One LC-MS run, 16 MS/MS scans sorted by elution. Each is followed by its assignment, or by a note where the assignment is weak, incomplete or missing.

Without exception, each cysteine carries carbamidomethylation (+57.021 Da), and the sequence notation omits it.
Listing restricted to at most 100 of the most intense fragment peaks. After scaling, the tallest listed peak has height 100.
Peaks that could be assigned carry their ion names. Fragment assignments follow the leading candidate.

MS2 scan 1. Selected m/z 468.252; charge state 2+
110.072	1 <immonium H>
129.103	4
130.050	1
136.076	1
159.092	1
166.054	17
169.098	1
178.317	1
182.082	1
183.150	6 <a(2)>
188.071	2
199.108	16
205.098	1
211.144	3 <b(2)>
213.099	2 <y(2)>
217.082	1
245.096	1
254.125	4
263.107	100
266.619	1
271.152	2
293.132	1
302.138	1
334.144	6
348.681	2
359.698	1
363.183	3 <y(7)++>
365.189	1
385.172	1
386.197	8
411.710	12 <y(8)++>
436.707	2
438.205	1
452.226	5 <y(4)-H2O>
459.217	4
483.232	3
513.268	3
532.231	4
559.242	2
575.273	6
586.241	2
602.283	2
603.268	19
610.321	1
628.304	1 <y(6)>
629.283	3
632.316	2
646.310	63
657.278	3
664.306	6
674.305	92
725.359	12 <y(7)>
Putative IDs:
1) LPPASEKHG (0.70)

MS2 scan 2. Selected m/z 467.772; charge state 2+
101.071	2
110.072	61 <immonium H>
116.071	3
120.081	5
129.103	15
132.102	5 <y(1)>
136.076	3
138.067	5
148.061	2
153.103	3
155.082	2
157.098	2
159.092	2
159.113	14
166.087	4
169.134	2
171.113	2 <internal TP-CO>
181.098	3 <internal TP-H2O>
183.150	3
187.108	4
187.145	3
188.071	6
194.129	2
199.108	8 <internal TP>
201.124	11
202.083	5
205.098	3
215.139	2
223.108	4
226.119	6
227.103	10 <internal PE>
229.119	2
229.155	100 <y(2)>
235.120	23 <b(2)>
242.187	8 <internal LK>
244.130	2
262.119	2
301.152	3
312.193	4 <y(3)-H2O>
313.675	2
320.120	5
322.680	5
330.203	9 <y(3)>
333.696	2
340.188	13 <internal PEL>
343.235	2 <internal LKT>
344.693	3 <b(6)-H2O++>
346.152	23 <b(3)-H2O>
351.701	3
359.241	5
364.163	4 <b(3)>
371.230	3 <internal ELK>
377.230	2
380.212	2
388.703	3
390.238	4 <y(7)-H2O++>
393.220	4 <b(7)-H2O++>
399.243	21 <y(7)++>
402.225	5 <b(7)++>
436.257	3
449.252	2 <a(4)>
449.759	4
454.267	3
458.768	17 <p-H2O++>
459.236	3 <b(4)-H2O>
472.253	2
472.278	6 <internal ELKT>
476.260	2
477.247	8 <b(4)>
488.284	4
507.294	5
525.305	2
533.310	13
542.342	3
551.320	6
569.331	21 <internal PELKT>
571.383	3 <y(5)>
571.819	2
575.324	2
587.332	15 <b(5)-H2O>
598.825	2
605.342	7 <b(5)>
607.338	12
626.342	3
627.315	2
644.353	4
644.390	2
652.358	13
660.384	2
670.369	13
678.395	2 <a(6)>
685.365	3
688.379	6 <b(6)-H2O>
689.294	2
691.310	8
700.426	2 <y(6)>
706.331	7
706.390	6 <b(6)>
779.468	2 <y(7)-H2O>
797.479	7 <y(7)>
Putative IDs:
1) HPELKTPL (0.99)

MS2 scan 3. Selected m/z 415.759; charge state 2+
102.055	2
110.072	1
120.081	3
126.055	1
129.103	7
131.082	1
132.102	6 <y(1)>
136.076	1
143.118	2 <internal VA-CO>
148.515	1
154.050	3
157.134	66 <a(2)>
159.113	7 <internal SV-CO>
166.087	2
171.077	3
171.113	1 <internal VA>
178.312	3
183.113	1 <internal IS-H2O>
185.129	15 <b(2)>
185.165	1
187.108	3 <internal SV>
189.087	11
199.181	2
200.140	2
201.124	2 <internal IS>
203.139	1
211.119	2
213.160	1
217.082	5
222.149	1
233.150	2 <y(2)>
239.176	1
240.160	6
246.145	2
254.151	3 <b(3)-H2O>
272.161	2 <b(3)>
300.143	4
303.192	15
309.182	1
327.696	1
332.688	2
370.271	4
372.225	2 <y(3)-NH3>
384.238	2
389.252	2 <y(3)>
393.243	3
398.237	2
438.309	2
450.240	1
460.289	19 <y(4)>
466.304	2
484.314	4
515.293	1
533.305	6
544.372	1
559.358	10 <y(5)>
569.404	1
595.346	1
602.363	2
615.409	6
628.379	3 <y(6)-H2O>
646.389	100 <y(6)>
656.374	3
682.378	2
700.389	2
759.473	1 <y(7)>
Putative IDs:
1) AISVARTL (0.99)

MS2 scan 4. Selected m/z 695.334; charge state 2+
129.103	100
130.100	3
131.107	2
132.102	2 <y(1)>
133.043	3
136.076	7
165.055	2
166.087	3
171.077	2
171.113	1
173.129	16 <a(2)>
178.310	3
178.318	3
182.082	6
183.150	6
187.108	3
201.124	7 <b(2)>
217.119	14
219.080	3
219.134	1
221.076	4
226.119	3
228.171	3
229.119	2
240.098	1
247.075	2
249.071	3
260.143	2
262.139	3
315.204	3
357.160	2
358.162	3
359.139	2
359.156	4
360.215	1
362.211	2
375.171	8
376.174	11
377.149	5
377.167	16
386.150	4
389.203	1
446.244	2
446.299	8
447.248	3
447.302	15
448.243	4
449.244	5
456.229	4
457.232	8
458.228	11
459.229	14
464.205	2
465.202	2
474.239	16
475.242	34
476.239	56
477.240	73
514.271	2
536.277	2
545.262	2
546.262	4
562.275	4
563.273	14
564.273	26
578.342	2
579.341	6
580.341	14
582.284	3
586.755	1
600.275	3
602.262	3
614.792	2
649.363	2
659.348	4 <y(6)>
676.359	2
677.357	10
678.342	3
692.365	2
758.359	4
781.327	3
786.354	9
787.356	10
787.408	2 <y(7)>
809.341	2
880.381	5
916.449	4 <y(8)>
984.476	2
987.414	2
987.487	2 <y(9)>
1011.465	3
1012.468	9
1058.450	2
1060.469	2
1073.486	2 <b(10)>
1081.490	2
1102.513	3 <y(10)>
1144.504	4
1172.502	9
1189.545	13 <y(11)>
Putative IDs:
1) SISDAEQRGENAL (0.90)

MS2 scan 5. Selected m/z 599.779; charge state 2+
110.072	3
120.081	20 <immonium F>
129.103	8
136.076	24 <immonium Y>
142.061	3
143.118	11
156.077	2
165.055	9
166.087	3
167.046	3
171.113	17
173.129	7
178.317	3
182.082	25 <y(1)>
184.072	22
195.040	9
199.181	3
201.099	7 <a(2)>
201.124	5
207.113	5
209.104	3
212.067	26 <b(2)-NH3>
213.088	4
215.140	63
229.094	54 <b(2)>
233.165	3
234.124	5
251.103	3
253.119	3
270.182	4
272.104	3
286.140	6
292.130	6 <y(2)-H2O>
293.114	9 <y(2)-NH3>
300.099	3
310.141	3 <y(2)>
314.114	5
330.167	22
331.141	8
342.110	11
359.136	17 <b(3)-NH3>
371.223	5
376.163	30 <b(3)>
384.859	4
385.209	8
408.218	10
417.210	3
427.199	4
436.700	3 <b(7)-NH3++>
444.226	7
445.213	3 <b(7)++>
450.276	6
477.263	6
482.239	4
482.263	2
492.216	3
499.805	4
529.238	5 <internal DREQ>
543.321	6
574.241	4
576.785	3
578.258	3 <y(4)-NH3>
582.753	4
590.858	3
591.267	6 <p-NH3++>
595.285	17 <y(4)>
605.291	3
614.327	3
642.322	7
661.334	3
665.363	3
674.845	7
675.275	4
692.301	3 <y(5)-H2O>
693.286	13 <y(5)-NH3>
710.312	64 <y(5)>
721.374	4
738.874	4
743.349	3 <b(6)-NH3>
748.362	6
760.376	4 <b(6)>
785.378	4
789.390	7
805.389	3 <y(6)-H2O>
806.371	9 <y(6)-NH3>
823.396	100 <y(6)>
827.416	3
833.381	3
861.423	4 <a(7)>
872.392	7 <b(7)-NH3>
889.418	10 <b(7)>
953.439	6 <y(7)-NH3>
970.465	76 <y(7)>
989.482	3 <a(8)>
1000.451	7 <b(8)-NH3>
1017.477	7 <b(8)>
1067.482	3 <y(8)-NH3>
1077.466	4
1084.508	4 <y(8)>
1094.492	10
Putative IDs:
1) NNFLDREQY (0.99)

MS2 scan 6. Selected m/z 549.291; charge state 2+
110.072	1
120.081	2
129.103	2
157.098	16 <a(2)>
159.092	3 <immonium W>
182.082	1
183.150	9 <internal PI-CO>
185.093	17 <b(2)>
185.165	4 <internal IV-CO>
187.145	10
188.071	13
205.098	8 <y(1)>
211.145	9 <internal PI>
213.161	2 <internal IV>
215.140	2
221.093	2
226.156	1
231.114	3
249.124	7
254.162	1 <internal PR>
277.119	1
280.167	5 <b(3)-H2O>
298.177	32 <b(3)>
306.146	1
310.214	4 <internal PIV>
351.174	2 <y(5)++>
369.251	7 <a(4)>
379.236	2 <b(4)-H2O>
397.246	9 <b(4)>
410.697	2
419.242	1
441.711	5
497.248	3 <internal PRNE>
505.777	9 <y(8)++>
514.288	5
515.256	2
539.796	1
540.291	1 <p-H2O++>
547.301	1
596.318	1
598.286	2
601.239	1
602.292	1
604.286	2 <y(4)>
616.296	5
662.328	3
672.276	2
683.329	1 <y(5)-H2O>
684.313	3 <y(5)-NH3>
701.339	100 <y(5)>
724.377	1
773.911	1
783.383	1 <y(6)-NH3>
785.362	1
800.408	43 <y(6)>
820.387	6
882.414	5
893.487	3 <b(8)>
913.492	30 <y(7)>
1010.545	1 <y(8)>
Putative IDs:
1) SPIVPRNEW (0.99)

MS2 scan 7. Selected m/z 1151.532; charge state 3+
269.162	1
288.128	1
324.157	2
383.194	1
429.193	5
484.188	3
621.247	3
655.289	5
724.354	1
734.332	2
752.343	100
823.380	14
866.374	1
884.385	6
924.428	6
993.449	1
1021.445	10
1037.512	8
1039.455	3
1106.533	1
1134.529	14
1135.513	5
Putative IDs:
1) SQPISEASRGSEAIN[Deamidated]APGDNPAKVQNHCQEPY (0.15)
2) SQPISEASRGSEAINAPGDNPAKVQN[Deamidated]HCQEPY (0.15)
3) SQPISEASRGSEAINAPGDN[Deamidated]PAKVQNHCQEPY (0.10)

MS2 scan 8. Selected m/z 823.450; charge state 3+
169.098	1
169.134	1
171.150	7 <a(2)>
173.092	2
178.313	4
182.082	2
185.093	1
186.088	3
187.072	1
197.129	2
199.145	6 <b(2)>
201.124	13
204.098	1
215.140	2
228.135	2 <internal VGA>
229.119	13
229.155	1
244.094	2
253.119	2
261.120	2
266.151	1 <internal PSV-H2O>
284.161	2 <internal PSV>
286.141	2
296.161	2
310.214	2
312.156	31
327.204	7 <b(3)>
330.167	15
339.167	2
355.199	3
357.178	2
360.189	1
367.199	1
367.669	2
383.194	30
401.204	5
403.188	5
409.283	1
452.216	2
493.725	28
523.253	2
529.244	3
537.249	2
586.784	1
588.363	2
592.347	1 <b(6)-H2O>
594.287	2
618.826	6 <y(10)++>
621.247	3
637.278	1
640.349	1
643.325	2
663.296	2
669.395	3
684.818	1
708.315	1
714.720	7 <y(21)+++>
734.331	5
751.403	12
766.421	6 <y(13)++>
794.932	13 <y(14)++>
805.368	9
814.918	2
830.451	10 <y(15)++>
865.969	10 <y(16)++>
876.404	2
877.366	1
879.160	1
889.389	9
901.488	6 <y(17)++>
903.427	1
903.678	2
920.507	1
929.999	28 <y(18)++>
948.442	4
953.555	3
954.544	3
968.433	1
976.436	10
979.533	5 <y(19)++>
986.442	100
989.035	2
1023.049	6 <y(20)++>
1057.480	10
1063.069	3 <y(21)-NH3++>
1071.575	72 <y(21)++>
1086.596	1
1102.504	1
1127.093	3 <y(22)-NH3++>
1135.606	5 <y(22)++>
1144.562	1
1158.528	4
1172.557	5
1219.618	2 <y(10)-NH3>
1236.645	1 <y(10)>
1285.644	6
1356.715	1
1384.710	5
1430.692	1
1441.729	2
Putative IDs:
1) VVQPSVGAAAGPVVPPCPGRIRHF (0.90)

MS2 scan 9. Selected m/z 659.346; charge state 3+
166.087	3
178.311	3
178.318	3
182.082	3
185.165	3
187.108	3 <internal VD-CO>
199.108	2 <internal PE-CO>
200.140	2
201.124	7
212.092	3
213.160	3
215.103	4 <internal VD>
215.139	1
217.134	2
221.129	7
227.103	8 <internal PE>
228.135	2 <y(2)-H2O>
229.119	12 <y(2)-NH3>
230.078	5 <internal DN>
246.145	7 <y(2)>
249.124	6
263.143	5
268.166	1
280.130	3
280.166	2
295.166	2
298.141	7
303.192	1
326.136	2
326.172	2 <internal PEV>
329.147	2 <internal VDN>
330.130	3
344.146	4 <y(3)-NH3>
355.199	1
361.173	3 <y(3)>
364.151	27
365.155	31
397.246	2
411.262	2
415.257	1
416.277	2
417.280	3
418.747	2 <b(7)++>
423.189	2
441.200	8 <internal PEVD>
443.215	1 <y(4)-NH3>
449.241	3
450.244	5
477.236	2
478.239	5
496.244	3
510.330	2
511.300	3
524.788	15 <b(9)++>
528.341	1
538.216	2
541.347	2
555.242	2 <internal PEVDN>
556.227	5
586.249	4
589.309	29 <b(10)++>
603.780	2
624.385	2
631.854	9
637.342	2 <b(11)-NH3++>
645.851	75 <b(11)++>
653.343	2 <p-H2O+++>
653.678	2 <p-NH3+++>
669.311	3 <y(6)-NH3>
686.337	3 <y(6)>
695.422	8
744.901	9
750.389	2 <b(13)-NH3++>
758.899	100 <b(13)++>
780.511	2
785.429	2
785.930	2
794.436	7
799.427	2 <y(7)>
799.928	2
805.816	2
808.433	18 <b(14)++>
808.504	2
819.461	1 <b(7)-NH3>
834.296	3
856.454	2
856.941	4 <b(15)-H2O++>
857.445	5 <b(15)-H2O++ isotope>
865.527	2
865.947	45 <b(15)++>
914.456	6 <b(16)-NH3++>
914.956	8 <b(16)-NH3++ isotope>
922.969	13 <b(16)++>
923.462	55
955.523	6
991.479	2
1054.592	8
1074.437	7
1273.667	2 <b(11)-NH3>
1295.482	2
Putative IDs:
1) RLNRAPQPDELPEVDNL (0.99)

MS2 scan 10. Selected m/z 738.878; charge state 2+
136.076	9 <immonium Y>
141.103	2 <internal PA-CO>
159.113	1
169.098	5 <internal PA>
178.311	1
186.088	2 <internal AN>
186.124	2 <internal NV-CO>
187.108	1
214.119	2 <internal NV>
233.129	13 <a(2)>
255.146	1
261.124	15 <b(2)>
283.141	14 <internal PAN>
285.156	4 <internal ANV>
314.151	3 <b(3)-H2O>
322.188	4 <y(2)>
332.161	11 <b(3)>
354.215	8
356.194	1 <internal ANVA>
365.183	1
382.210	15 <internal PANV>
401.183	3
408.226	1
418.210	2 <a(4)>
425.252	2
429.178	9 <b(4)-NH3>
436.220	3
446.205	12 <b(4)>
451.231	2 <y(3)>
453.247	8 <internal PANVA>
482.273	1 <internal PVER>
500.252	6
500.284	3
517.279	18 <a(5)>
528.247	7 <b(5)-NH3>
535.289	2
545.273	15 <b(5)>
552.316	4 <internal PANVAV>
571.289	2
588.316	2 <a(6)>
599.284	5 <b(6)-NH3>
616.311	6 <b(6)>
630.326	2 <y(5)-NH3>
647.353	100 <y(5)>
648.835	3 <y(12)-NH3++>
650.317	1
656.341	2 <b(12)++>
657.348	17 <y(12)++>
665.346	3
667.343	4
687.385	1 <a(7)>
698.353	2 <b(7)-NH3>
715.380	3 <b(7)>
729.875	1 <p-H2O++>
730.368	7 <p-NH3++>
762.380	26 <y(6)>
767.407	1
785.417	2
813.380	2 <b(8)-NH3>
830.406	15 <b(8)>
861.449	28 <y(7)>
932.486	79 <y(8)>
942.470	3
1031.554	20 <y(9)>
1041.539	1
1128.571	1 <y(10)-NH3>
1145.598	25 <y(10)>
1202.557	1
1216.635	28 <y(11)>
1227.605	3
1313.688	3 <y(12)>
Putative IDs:
1) YPANVAVDPVERF (0.99)

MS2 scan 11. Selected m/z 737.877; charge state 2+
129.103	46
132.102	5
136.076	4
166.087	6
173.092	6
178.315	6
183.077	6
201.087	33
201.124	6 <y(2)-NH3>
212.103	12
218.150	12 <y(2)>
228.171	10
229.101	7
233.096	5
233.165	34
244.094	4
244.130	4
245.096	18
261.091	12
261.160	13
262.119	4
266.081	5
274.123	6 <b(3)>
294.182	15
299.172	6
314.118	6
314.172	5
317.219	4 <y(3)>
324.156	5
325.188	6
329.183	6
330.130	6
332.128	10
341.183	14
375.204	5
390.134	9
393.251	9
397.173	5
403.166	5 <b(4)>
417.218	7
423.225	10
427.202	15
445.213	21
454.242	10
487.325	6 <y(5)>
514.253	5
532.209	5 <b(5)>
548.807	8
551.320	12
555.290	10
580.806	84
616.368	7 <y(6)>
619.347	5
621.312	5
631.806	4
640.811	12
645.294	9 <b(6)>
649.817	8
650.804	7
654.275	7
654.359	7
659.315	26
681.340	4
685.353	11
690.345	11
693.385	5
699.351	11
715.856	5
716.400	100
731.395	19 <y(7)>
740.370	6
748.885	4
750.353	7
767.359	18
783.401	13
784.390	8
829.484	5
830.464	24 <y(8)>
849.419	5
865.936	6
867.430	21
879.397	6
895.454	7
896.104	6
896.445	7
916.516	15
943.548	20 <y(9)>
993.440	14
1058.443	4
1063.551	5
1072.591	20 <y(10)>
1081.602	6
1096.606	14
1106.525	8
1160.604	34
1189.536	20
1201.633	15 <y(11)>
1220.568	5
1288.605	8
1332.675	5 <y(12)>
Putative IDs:
1) AAMEELVDEGLVKA (0.90)

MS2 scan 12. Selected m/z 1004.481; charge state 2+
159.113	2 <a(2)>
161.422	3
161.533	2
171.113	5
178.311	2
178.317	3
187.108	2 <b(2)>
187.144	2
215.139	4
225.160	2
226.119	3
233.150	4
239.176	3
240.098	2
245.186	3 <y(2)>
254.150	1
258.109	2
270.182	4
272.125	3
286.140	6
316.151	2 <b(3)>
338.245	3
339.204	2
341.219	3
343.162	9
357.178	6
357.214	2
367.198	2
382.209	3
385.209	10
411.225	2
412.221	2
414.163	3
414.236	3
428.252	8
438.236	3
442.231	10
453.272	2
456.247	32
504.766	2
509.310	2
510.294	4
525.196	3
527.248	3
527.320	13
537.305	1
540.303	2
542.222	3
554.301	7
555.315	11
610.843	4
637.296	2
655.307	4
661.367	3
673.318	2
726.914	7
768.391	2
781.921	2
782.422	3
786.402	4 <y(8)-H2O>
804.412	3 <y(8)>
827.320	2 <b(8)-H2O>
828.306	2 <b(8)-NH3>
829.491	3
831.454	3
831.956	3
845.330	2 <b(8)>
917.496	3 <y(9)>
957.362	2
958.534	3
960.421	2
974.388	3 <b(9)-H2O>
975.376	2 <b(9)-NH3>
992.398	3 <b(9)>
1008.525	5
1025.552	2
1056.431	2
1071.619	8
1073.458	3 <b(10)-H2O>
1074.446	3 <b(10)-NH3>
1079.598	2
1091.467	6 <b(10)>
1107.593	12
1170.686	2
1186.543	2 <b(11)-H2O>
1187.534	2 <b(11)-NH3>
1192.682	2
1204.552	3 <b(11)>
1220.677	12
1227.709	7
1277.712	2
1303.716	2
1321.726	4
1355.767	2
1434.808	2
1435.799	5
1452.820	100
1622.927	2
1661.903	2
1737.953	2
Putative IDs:
1) SVEQDNGDFVIQN[Deamidated]GTGTIL (0.85)

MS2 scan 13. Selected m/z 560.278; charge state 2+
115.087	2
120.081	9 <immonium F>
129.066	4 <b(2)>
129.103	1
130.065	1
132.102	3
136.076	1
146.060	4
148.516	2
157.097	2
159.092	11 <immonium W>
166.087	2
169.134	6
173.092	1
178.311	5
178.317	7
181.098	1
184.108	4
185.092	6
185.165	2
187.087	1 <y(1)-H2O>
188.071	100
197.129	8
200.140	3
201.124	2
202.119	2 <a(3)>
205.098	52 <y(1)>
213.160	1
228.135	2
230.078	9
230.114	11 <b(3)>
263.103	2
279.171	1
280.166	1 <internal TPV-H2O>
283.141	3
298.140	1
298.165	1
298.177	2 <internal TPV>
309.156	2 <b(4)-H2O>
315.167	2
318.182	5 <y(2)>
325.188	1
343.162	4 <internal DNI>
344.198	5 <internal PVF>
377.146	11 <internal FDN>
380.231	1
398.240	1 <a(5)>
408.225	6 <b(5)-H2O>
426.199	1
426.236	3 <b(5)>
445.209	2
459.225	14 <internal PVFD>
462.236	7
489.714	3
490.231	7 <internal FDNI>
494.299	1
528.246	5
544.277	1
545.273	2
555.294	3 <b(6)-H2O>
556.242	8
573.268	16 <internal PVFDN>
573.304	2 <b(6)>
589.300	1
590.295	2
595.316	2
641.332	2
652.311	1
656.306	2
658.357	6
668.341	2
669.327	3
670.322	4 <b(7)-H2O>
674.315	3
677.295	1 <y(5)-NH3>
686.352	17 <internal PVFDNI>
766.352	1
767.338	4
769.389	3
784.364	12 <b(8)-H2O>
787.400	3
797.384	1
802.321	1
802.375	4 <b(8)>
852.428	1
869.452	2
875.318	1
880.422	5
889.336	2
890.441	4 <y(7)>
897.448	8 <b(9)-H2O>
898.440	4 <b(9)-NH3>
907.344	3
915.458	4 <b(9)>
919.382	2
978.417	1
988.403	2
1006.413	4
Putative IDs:
1) GATPVFDNIW (0.50)
2) GATPVFDNLW (0.50)

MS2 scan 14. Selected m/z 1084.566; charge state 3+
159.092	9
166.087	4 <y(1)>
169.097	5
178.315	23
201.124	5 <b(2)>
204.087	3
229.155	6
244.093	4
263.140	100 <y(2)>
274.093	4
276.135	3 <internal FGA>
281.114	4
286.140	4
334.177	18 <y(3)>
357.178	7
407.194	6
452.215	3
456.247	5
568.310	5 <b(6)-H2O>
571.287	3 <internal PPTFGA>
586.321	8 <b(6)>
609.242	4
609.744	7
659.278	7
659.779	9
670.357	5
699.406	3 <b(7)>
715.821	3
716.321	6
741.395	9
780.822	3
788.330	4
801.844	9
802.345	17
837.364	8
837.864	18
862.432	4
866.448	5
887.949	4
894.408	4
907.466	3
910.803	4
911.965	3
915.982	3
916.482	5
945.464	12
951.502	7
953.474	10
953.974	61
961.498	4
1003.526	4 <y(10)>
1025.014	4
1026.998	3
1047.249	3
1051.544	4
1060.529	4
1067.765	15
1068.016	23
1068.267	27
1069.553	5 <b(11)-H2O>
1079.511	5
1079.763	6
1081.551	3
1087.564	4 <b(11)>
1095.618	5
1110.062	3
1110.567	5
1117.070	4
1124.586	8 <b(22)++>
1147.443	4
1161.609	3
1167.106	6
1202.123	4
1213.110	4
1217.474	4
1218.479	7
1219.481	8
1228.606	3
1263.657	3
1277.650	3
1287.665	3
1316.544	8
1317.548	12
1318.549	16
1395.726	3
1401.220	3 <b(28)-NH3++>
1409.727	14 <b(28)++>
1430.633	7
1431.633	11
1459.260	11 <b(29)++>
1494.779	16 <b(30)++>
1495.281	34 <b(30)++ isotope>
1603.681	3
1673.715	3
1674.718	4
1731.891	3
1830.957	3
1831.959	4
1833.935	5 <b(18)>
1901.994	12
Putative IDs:
1) VTTNGIIATSEPPAKESHPGLFPPTFGAVAPF isolated at M+1 (0.90)

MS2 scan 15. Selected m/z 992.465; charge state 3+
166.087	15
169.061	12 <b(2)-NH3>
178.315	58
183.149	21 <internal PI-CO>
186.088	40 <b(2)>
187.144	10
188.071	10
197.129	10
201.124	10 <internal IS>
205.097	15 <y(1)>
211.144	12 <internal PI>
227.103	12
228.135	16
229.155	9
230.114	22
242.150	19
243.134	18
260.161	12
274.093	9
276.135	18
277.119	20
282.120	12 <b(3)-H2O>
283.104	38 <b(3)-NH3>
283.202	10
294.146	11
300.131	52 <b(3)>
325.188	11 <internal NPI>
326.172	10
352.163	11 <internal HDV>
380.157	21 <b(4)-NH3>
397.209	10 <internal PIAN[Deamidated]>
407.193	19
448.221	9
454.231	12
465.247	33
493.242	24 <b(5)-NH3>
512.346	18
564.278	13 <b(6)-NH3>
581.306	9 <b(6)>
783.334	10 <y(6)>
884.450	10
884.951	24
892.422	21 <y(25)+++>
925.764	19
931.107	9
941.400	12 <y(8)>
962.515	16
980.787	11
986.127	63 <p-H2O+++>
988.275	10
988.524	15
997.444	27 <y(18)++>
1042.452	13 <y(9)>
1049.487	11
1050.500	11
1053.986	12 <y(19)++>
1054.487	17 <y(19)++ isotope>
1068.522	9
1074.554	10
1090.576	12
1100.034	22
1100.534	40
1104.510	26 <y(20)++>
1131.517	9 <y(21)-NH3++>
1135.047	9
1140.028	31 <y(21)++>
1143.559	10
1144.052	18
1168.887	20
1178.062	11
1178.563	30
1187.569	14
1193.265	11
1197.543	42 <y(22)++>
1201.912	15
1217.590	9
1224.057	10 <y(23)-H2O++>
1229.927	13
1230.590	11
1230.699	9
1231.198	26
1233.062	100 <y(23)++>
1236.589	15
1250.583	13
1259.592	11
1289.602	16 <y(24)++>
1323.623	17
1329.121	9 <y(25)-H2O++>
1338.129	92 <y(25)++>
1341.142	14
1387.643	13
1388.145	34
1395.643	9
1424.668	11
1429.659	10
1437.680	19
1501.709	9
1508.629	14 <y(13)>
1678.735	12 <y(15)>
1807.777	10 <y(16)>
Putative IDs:
1) QGNPIAN[Deamidated]ATISVEGIDHDVTSAKDGDYW isolated at M+1 (0.90)

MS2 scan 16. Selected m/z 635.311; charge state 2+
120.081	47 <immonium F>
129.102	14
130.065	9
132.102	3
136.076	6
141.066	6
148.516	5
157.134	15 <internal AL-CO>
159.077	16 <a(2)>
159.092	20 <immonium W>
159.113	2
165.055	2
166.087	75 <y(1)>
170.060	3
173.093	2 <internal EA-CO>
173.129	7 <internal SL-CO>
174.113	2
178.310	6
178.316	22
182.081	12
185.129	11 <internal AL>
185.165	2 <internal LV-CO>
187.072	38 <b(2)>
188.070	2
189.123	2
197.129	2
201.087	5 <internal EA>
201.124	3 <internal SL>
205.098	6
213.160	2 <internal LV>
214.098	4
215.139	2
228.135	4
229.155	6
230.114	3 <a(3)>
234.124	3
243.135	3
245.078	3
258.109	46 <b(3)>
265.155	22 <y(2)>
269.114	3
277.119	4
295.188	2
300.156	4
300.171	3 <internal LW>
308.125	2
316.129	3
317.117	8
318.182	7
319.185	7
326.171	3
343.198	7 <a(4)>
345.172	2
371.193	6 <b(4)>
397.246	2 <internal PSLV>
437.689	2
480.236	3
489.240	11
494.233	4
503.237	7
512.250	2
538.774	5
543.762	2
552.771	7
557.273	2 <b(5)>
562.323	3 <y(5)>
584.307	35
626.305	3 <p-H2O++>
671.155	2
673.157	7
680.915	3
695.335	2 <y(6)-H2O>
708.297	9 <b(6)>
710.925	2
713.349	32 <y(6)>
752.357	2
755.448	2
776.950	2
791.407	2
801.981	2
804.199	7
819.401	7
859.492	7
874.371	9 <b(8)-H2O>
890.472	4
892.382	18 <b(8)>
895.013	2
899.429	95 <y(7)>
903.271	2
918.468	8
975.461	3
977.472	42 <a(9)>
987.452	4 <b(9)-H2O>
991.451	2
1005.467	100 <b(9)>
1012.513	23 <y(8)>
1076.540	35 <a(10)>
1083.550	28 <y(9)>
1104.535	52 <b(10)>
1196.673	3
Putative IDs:
1) GEALWEPSLVF, carrying a sodium ion in place of a proton (+21.982 Da) at an undetermined site (0.90)

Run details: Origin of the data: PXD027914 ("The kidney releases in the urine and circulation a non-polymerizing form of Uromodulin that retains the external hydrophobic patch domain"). Sample source (organism): Homo sapiens. Immunoprecipitation with anti-THP+EHP antibody; urea denaturation, TCEP reduction, chloroacetamide alkylation, PNGase F deglycosylation, trypsin/LysC or chymotrypsin digestion, C18 cleanup; Orbitrap Fusion Lumos (CID or EThcD) or Exploris 480 with FAIMS. Digestion was done with chymotrypsin. Peptides were fragmented with HCD.